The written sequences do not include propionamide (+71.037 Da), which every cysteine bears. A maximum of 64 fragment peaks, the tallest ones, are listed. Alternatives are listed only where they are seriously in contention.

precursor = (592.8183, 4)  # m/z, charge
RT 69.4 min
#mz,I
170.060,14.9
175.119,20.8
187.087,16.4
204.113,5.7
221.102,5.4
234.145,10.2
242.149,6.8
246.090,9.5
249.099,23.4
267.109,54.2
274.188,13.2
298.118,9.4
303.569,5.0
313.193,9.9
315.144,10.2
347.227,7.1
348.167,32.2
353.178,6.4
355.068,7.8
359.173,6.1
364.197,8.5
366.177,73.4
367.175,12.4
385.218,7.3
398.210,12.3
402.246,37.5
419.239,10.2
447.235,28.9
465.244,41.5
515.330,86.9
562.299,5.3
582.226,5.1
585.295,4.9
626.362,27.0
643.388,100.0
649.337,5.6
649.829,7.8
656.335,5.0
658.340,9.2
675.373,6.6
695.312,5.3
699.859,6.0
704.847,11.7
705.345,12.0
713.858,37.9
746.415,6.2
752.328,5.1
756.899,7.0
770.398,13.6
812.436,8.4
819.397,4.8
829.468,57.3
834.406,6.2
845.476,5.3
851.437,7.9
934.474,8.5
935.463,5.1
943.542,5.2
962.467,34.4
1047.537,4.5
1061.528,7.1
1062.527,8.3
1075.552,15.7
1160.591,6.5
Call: EHVVPIAVSHNDQIWQIQVR, very high
Chemical formula: C106H166N32O30
Mass error: -0.3 ppm
Matched intensity: 68%
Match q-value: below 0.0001
Source protein: Cadherin-16 (CDH16, Q5E9G7)
Measured neutral mass: 2367.244 Da
Peak labels: y1 175.12 | y2 274.19 | y3 402.25 | y4 515.33 | y5 643.39 | y6 829.47 | b2 267.11 | b3 366.18 | b4 465.24 | b5 562.30 | b7 746.42 | b12++ 649.83 | b13++ 713.86 | b14++ 770.40 | y3-NH3 385.22 | y5-NH3 626.36 | y6-NH3 812.44 | b2-H2O 249.10 | b3-H2O 348.17 | b4-H2O 447.24 | b13-H2O++ 704.85 | b13-NH3++ 705.35 | int QI 242.15 | int WQ 315.14

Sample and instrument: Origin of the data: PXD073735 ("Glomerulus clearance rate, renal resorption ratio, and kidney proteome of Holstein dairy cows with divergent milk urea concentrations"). Sample: Bos taurus. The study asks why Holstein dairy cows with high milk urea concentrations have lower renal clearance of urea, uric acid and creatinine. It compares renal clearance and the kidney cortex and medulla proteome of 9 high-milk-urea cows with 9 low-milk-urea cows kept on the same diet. Experimental condition: strain: German Holstein; material: kidney cortex and medulla; medium: total mixed ration, 15% crude protein. The digestion used trypsin. MS used: Q Exactive HF.